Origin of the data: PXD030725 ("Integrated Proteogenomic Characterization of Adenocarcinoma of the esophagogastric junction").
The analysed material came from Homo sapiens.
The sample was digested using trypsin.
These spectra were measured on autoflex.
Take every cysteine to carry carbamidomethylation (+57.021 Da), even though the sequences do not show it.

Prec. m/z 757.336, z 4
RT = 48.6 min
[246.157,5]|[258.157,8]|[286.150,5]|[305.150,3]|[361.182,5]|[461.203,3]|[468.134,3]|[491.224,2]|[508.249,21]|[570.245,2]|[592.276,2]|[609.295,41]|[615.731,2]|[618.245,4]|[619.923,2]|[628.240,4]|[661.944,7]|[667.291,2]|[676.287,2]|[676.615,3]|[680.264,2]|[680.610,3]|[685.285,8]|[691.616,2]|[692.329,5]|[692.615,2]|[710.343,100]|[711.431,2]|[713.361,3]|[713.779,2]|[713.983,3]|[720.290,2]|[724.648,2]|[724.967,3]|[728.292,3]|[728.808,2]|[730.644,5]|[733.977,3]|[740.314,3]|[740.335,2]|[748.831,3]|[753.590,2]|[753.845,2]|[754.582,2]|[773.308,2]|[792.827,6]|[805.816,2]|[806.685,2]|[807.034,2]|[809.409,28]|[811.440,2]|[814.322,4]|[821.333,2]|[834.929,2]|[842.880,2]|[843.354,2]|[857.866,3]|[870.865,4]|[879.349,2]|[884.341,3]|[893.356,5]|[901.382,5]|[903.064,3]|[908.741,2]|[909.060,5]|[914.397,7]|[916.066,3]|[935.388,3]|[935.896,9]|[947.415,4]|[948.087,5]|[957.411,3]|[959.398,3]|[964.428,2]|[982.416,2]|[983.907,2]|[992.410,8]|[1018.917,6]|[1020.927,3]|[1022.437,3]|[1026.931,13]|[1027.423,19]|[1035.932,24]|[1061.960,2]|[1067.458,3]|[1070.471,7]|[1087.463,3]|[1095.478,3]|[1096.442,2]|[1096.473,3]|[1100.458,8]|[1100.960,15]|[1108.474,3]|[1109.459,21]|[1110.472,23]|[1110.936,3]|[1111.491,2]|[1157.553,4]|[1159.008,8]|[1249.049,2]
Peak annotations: 246.157 y_2 | 258.157 a_2 | 286.150 b_2 | 305.150 y_5(2+) | 361.182 y_3 | 491.224 y_4-17 | 508.249 y_4 | 592.276 y_5-17 | 609.295 y_5 | 661.944 b_17(3+) | 692.329 y_6-18 | 710.343 y_6 | 805.816 b_13-17(2+) | 806.685 b_21(3+) | 809.409 y_7 | 814.322 b_13(2+) | 870.865 b_14(2+) | 914.397 y_24(3+) | 935.388 b_15(2+) | 947.415 y_25(3+) | 983.907 b_17-17(2+) | 992.410 b_17(2+) | 1026.931 b_18-18(2+) | 1027.423 b_18-17(2+) | 1035.932 b_18(2+) | 1100.458 b_19-18(2+) | 1100.960 b_19-17(2+) | 1109.459 b_19(2+) | 1157.553 y_11 | 1159.008 b_20(2+)
Leading candidate: WVCTERPCPGHCSLEGGSFVTTFDAR, probability 99%
Modified residues: only the fixed ones | Cleavages seen: 13 of 25 | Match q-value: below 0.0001 | Source protein: Mucin-6 (MUC6, Q6W4X9) | Protein's organism: Homo sapiens | Measured neutral mass: 3025.315 Da